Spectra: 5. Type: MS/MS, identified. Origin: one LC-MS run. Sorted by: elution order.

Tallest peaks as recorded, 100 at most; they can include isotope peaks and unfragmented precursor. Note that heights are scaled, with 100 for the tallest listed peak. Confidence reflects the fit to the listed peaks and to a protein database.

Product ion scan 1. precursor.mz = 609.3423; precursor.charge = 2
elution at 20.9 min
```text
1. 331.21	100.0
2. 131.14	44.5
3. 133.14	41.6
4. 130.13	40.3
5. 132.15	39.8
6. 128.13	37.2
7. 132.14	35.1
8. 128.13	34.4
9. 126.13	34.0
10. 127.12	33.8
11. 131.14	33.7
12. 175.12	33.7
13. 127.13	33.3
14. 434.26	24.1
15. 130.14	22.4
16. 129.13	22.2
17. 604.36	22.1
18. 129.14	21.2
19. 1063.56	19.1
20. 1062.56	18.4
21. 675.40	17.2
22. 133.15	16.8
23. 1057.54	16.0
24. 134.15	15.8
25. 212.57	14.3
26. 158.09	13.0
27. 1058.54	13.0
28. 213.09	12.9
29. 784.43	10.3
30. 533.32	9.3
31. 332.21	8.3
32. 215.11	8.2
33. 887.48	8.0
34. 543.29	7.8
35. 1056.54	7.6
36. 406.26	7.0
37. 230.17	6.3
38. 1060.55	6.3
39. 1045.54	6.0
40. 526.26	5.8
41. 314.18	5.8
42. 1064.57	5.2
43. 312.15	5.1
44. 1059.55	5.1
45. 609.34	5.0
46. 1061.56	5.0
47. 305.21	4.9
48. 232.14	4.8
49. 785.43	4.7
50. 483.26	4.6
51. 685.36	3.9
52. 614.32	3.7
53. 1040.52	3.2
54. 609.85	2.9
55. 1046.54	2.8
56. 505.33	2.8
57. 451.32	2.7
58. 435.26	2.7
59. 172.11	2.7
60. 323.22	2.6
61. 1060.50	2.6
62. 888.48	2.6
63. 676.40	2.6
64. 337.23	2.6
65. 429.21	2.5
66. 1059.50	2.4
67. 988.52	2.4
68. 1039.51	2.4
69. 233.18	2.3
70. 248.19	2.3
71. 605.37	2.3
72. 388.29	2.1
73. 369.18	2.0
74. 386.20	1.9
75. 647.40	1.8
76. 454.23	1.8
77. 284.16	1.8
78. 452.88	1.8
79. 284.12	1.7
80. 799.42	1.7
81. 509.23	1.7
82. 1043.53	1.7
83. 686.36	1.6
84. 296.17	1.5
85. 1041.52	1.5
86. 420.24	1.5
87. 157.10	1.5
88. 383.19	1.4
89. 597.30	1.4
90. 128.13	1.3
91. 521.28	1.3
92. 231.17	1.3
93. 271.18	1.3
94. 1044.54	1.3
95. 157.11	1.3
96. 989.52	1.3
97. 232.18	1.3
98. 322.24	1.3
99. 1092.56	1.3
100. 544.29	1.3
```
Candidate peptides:
1) [TMTpro]-EVAAPDVGR	99%
Source protein: Flotillin-2 (Flot2, Q9Z2S9)
Position in protein: 136-144
Annotation: reporter ion 126.13, reporter ion 127.12, reporter ion 127.13, reporter ion 128.13, reporter ion 128.13, reporter ion 128.13, reporter ion 129.13, reporter ion 129.14, reporter ion 130.13, reporter ion 130.14, reporter ion 131.14, reporter ion 131.14, reporter ion 132.14, reporter ion 132.15, reporter ion 133.14, reporter ion 133.15, reporter ion 134.15, internal VG 157.10, y1-H2O 157.11, y1-NH3 158.09, y1 175.12, internal PD 213.09, y2-NH3 215.11, y2 232.14, internal APD 284.12, intact tag 305.21, internal PDV 312.15, y3-NH3 314.18, y3 331.21, y3+i 332.21, internal PDVG 369.18, internal APDV 383.19, a1 406.26, y4-NH3 429.21, b1 434.26, b1+i 435.26, a2 505.33, y5-NH3 526.26, b2 533.32, y5 543.29, y5+i 544.29, y6-NH3 597.30, b3 604.36, b3+i 605.37, parent^2 609.34, parent^2+i 609.85, y6 614.32, a4 647.40, b4 675.40, b4+i 676.40, y7 685.36, y7+i 686.36, y8 784.43, y8+i 785.43, b6 887.48, b6+i 888.48

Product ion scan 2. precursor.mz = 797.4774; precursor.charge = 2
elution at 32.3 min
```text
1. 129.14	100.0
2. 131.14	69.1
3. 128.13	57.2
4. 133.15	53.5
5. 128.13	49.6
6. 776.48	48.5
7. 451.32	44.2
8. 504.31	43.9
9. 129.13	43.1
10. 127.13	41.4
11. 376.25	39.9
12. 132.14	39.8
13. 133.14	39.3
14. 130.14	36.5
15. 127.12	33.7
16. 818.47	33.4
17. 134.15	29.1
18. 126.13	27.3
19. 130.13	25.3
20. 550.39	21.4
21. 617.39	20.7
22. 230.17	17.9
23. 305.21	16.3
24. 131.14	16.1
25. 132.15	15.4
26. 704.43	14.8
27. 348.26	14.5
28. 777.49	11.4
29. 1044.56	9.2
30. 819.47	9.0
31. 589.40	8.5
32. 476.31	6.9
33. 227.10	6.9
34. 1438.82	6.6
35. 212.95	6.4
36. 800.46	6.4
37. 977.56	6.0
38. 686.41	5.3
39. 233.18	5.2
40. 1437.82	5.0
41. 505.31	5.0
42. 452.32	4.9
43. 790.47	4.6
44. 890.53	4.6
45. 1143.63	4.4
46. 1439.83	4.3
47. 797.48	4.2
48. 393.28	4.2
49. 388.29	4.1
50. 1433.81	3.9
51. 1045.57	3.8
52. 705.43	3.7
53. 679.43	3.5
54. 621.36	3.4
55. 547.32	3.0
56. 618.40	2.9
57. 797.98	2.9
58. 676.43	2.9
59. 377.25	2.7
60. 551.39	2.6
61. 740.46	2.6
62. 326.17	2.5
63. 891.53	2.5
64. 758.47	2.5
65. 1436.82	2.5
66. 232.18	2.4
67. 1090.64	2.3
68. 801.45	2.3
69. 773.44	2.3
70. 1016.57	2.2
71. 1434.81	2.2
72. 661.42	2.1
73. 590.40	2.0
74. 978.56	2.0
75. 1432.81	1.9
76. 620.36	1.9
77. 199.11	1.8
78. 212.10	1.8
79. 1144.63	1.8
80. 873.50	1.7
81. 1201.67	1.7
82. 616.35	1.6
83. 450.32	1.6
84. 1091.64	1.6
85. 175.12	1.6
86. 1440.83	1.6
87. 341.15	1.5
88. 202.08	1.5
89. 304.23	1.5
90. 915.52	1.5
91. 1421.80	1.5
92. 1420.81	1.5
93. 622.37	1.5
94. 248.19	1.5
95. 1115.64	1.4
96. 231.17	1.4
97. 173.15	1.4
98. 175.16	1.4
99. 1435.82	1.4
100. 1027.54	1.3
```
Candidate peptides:
1) [TMTpro]-AQLSNPEVK[TMTpro]	99%
Source protein: Plexin-A1 (Plxna1, A0A8I6AGW9)
Position in protein: 1132-1140
Annotation: reporter ion 126.13, reporter ion 127.12, reporter ion 127.13, reporter ion 128.13, reporter ion 128.13, reporter ion 129.13, reporter ion 129.14, reporter ion 130.13, reporter ion 130.14, reporter ion 131.14, reporter ion 131.14, reporter ion 132.14, reporter ion 132.15, reporter ion 133.14, reporter ion 133.15, reporter ion 134.15, internal PE-CO 199.11, internal SN 202.08, internal NP 212.10, internal PE 227.10, intact tag 305.21, internal PEV 326.17, internal NPE 341.15, a1 348.26, b1 376.25, b1+i 377.25, y1 451.32, y1+i 452.32, a2 476.31, b2 504.31, b2+i 505.31, y2 550.39, y2+i 551.39, a3 589.40, a3+i 590.40, b3 617.39, b3+i 618.40, y3-H2O 661.42, a4 676.43, y3 679.43, b4-H2O 686.41, b4 704.43, b4+i 705.43, y4-H2O 758.47, y4 776.48, y4+i 777.49, a5 790.47, parent^2 797.48, parent^2+i 797.98, b5-H2O 800.46, b5-NH3 801.45, b5 818.47, b5+i 819.47, y5-NH3 873.50, y5 890.53, y5+i 891.53, b6 915.52, y6 977.56, y6+i 978.56, a7 1016.57, b7-NH3 1027.54, b7 1044.56, b7+i 1045.57, y7 1090.64, y7+i 1091.64, a8 1115.64, b8 1143.63, b8+i 1144.63, y8-NH3 1201.67

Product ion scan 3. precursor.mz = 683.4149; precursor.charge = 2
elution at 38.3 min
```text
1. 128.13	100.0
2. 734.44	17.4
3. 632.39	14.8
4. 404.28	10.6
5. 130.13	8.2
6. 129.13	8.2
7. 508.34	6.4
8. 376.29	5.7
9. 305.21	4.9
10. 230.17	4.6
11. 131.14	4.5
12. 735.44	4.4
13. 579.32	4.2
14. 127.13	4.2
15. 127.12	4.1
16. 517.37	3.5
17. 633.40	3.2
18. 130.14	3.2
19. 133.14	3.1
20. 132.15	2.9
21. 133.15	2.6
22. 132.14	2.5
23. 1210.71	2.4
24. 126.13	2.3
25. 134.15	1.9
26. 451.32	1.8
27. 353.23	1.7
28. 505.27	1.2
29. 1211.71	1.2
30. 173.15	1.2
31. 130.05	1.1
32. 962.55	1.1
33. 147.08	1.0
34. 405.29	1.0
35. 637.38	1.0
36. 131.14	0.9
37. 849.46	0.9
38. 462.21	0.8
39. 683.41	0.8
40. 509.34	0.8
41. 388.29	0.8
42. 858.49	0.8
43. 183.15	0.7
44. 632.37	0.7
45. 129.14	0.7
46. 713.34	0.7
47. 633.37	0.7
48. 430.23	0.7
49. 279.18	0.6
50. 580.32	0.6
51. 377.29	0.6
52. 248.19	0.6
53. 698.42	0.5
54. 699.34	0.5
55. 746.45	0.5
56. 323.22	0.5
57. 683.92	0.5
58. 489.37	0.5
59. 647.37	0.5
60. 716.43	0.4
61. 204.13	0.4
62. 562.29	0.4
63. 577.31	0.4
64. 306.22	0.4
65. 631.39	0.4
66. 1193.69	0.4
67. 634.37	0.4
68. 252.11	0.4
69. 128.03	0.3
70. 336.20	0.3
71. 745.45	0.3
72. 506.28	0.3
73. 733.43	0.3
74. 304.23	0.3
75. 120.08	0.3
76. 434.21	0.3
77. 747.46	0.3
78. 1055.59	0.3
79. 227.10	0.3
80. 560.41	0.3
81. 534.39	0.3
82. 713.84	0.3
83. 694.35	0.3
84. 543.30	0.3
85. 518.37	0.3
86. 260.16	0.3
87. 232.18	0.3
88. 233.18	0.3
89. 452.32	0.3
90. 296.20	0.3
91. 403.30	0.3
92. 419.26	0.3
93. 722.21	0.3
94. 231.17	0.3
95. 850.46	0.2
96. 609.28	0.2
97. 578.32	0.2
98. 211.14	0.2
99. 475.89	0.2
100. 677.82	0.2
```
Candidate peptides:
1) [TMTpro]-VLDPEGK[TMTpro]	99%
Annotation: reporter ion 126.13, reporter ion 127.12, reporter ion 127.13, reporter ion 128.13, reporter ion 129.13, reporter ion 129.14, reporter ion 130.13, reporter ion 130.14, reporter ion 131.14, reporter ion 131.14, reporter ion 132.14, reporter ion 132.15, reporter ion 133.14, reporter ion 133.15, reporter ion 134.15, internal PE 227.10, intact tag 305.21, intact tag+i 306.22, a1 376.29, a1+i 377.29, b1 404.28, b1+i 405.29, y1 451.32, y1+i 452.32, a2 489.37, y2 508.34, y2+i 509.34, b2 517.37, b2+i 518.37, b3 632.39, b3+i 633.40, y3 637.38, parent^2 683.41, parent^2+i 683.92, y4-H2O 716.43, y4 734.44, y4+i 735.44, y5 849.46, y5+i 850.46, b5 858.49, y6 962.55

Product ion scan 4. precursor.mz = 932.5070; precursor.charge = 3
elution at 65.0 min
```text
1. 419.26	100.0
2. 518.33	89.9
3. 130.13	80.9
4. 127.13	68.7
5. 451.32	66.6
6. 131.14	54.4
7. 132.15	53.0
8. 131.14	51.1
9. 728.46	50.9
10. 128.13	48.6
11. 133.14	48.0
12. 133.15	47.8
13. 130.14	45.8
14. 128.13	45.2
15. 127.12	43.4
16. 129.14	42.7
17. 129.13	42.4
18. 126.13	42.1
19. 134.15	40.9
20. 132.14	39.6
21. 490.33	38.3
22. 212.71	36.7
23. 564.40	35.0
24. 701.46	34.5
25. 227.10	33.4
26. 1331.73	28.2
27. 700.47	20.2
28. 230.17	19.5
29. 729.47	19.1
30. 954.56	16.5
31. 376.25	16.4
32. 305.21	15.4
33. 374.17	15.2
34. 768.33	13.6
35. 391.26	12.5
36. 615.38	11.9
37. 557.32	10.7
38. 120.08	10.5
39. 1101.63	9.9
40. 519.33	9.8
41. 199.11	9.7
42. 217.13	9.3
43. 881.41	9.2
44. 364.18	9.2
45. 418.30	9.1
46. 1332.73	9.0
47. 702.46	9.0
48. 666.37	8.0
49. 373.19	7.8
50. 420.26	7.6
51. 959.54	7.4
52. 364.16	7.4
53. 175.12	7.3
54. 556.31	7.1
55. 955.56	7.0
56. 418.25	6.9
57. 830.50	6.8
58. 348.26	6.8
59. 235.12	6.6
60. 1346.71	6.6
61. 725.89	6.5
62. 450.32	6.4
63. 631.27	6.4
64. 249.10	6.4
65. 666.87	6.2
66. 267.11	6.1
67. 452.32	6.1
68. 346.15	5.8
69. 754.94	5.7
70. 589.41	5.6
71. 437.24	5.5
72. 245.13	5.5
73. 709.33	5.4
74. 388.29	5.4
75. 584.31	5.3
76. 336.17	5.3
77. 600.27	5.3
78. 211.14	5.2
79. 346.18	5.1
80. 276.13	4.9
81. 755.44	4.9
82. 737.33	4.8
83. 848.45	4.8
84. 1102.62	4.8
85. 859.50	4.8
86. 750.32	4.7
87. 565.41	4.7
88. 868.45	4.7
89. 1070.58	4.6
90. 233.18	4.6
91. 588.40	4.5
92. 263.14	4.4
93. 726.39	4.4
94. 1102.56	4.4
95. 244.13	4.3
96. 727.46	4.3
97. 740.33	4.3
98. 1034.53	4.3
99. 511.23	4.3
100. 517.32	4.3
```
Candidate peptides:
1) [TMTpro]-NVPLPEFPEHPFQEEHLK[TMTpro]	99%
Source protein: Insulin-degrading enzyme (Ide, P35559)
Position in protein: 282-299
Annotation: Imm-F 120.08, reporter ion 126.13, reporter ion 127.12, reporter ion 127.13, reporter ion 128.13, reporter ion 128.13, reporter ion 129.13, reporter ion 129.14, reporter ion 130.13, reporter ion 130.14, reporter ion 131.14, reporter ion 131.14, reporter ion 132.14, reporter ion 132.15, reporter ion 133.14, reporter ion 133.15, reporter ion 134.15, internal PE-CO 199.11, internal PL 211.14, internal FP-CO 217.13, internal PE 227.10, internal HP 235.12, internal FP 245.13, internal EH-H2O 249.10, internal EH 267.11, internal FQ 276.13, intact tag 305.21, internal PEH-H2O 346.15, internal PEH 364.16, internal PFQ 373.19, internal PEF 374.17, a1 391.26, b1 419.26, b1+i 420.26, internal PLPE 437.24, y1 451.32, y1+i 452.32, a2 490.33, internal FPEH 511.23, b2 518.33, b2+i 519.33, y2 564.40, y2+i 565.41, internal PLPEF 584.31, internal PEFPE 600.27, b3 615.38, internal PFQEE 631.27, y8^2 666.37, y8^2+i 666.87, a4 700.47, y3 701.46, y3+i 702.46, y9-H2O^2 725.89, y9-H2O^2+i 726.39, b4 728.46, b4+i 729.47, internal PEFPEH 737.33, internal PFQEEH 768.33, y4 830.50, b6 954.56, b6+i 955.56, y5 959.54, y14^2 1034.53, y6-NH3 1070.58, b7 1101.63, b7+i 1102.62, y8 1331.73, y8+i 1332.73

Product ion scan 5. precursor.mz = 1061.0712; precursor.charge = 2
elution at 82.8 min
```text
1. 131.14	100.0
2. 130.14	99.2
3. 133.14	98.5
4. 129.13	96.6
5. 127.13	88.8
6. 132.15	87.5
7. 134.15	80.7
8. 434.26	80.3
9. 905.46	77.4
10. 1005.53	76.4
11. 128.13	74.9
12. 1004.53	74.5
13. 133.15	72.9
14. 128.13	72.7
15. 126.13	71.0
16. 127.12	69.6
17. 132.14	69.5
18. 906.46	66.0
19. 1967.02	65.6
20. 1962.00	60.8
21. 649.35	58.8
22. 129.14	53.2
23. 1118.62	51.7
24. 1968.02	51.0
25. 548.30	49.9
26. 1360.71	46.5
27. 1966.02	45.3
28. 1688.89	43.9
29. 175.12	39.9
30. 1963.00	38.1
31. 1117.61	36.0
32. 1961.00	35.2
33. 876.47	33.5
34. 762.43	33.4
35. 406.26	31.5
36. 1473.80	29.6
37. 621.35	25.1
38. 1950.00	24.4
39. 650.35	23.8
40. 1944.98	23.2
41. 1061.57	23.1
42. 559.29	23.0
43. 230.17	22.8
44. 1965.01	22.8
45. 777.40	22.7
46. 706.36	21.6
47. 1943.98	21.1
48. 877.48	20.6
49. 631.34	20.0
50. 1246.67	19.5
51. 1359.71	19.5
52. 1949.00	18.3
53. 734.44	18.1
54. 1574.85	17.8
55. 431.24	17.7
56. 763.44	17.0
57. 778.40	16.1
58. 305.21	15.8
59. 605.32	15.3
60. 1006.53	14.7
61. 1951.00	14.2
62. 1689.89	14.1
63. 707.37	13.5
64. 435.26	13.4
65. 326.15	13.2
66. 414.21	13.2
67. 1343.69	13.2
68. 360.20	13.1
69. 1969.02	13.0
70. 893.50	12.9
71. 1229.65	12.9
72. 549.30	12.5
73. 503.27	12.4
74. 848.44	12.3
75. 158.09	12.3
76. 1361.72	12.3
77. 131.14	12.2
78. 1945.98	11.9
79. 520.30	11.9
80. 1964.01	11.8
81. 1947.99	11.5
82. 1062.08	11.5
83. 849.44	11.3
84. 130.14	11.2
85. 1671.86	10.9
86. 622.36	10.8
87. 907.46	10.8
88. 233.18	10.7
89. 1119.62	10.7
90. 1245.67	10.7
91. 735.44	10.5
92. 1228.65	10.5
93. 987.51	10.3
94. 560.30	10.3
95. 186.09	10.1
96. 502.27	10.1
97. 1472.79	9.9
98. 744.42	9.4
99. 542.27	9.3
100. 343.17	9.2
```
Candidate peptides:
1) [TMTpro]-ENTLNQLVGAAFGAAGQR	99%
Source protein: Methylmalonate-semialdehyde/malonate-semialdehyde dehydrogenase [acylating], mitochondrial (Aldh6a1, Q02253)
Position in protein: 299-316
Annotation: reporter ion 126.13, reporter ion 127.12, reporter ion 127.13, reporter ion 128.13, reporter ion 128.13, reporter ion 129.13, reporter ion 129.14, reporter ion 130.14, reporter ion 130.14, reporter ion 131.14, reporter ion 131.14, reporter ion 132.14, reporter ion 132.15, reporter ion 133.14, reporter ion 133.15, reporter ion 134.15, y1-NH3 158.09, y1 175.12, internal GQ 186.09, intact tag 305.21, y3-NH3 343.17, y3 360.20, a1 406.26, y4-NH3 414.21, y4 431.24, b1 434.26, b1+i 435.26, y5 502.27, a2 520.30, y6-NH3 542.27, b2 548.30, b2+i 549.30, y6 559.29, y6+i 560.30, a3 621.35, a3+i 622.36, b3-H2O 631.34, b3 649.35, b3+i 650.35, y7 706.36, y7+i 707.37, a4 734.44, a4+i 735.44, b4-H2O 744.42, b4 762.43, b4+i 763.44, y8 777.40, y8+i 778.40, y9 848.44, y9+i 849.44, b5 876.47, b5+i 877.48, y10 905.46, y10+i 906.46, y10+2i 907.46, b6-NH3 987.51, b6 1004.53, b6+i 1005.53, b6+2i 1006.53, b7 1117.61, y13-NH3 1228.65, y13-NH3+i 1229.65, y13 1245.67, y14 1359.71, y15 1472.79

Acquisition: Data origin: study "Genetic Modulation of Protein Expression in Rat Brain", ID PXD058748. Source species: Rattus norvegicus. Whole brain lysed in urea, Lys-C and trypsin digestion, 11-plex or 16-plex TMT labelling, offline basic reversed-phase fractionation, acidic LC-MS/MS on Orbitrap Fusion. Recorded for this sample: material: whole brain. Digestion was done with trypsin. Spectra were recorded on Orbitrap Fusion using HCD fragmentation.